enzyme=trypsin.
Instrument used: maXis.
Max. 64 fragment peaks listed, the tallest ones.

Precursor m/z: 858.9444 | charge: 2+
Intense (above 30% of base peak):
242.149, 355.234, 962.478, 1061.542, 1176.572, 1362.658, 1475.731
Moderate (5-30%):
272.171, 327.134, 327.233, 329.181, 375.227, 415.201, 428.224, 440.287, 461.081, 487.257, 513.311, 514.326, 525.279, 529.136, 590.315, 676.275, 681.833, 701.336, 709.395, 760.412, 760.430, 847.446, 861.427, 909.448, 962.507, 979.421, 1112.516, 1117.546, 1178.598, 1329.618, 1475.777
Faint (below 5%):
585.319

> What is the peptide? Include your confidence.
1) IQLWDVDSGLSQLDK [99%]

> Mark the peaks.
375.227 y3, 590.315 y5, 760.412 y7, 847.446 y8, 962.478 y9, 1061.542 y10, 1176.572 y11, 1362.658 y12, 681.833 y12++, 1475.731 y13, 242.149 b2, 355.234 b3, 327.233 a3, 329.181 int LSQ

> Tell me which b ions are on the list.
b2 and b3.

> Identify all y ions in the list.
y3, y5, y7, y8, y9, y10, y11, y12 and y13.